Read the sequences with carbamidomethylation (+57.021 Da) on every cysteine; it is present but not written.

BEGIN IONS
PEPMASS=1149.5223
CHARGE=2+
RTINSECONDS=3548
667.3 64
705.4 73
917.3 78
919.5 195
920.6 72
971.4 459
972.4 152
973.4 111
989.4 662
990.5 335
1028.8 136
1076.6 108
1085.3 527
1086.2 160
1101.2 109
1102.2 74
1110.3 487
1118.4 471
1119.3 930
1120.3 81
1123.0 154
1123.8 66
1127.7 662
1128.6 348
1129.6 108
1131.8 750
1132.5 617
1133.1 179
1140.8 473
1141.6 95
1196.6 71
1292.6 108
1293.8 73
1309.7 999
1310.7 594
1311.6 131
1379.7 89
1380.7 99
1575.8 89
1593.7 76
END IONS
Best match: none found
Measured neutral mass: 2297.030 Da

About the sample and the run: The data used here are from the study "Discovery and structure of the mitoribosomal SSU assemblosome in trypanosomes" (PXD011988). Sampled organism(s): Trypanosoma brucei brucei TREU927. Conditions of this sample: strain: TREU927; material: affinity-purified mitoribosomal small subunit assembly intermediate. Digest: trypsin. Instrument for these spectra: LTQ Orbitrap Elite. Low-resolution MS/MS; allow 0.5 m/z on fragment masses.